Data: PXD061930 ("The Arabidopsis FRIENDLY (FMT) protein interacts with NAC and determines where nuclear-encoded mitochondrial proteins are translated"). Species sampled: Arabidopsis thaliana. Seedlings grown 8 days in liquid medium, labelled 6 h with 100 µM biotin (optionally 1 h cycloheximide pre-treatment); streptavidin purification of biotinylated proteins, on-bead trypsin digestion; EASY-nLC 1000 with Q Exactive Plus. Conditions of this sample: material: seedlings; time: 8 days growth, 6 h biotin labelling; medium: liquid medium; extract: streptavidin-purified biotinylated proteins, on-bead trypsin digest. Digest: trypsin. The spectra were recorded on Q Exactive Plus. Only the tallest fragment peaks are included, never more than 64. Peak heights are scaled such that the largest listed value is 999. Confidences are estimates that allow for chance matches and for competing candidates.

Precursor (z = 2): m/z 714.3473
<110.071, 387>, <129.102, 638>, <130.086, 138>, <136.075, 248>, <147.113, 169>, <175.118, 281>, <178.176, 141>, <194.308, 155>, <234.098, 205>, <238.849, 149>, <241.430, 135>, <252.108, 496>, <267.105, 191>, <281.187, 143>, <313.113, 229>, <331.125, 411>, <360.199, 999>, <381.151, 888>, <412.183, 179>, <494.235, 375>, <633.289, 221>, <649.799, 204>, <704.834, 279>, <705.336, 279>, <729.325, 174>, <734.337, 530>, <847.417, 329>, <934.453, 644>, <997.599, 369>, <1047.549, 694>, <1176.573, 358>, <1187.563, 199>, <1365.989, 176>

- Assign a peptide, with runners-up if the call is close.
  GGHELSLTTGN(deam)AGGR - 98%

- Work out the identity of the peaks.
  * 110.07 = imm. H
* 175.12 = y1
* 234.10 = b3-H2O
* 252.11 = b3
* 360.20 = y4
* 381.15 = b4
* 494.24 = b5
* 633.29 = y7
* 705.34 = p-H2O^2+
* 734.34 = y8
* 847.42 = y9
* 934.45 = y10
* 1047.55 = y11
* 1176.57 = y12

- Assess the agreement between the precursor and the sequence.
  Theory gives m/z 714.3473; the error is then 0.0 ppm.

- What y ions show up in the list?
  y1, y4, y7, y8, y9, y10, y11 and y12.